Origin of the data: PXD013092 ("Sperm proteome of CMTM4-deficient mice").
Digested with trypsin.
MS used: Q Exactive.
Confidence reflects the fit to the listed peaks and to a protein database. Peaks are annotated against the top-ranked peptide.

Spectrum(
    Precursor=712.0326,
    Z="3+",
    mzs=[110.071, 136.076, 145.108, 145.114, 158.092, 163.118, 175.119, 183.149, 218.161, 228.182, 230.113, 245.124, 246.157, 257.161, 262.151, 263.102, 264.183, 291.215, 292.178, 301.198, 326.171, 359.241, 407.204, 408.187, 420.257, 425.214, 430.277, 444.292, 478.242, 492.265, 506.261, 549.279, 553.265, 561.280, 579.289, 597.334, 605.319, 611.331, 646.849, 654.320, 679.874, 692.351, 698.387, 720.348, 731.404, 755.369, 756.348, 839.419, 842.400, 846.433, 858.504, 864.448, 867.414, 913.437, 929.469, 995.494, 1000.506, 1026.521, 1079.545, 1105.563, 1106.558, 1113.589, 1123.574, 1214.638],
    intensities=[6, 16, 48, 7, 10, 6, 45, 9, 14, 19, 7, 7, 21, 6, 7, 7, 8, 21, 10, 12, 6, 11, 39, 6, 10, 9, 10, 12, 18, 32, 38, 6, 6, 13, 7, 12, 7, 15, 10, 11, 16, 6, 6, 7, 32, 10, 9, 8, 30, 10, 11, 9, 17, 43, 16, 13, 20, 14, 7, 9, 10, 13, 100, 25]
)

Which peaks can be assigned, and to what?
- y10, 1123.574
- whole tag, 145.108
- y1, 175.119
- y8, 913.437
- b2, 407.204
- b6++, 506.261
- y7, 842.400
- b3, 478.242
- imm(Y), 136.076
- b8++, 611.331
- y9, 1026.521
- b4-H2O, 561.280
- y5, 654.320
- y1-NH3, 158.092
- b1, 292.178
- y6, 755.369
- b9++, 646.849
- y10-H2O isotope, 1106.558
- b13-H2O++, 846.433
- y10-H2O, 1105.563
- y14++, 864.448
- y3, 425.214
- a1, 264.183
- internal TQ, 230.113
- y2, 262.151
- y2-NH3, 245.124
- b4, 579.289
- internal ATC[+57.0215]K[+144.1021], 605.319
- y11++, 698.387
- y3-NH3, 408.187

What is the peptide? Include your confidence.
#1 [+144.1021]-FDATC[+57.0215]K[+144.1021]PLASTTQYSR, confident, 99%

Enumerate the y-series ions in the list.
y1, y2, y3, y5, y6, y7, y8, y9, y10, y11 and y14.